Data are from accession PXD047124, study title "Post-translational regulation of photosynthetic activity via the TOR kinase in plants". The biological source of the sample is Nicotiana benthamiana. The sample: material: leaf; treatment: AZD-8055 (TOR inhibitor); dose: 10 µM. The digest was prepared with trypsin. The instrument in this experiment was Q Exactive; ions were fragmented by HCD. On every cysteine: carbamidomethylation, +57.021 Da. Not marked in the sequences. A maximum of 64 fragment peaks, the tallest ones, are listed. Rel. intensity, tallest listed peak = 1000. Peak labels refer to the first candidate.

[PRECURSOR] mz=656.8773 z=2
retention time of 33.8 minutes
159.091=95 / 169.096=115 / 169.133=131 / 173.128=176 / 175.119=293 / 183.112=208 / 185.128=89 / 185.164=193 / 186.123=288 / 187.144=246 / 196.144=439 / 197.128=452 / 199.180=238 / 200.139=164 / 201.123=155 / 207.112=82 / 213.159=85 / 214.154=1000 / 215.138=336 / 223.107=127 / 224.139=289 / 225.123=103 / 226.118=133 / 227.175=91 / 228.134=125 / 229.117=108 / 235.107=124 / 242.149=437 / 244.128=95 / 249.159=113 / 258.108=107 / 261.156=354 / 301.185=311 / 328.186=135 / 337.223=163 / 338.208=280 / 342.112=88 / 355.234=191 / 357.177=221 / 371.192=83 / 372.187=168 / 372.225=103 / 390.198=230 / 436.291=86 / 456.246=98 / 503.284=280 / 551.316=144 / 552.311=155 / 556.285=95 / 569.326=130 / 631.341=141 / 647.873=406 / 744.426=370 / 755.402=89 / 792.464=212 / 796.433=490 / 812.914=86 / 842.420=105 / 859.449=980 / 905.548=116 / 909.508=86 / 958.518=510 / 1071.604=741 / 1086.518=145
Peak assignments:
- y2, 261.16
- y3, 390.20
- y4, 503.28
- y5, 631.34
- y6, 744.43
- y7, 859.45
- y8, 958.52
- y9, 1071.60
- b2, 242.15
- b3, 355.23
- b5, 569.33
- y2-NH3, 244.13
- y3-H2O, 372.19
- y7-NH3, 842.42
- b2-H2O, 224.14
- b2-NH3, 225.12
- b3-H2O, 337.22
- b3-NH3, 338.21
- b4-H2O, 436.29
- b5-H2O, 551.32
- b7-H2O, 792.46
- b8-H2O, 905.55
- a2, 214.15
- precursor-H2O^2+, 647.87
- int LV-CO, 185.16
- int IL-CO, 199.18
- int DL-CO, 201.12
- int LV, 213.16
- int IL, 227.18
- int DL, 229.12
- int LVD, 328.19
- int DLQ, 357.18
- int QIE, 371.19
- int VDLQ, 456.25
Top candidate: QILVDLQIENK (99%)
Modified residues: none | Monoisotopic mass: 1311.7398 Da | Residues the ladder does not order: Q1-I2, N10-K11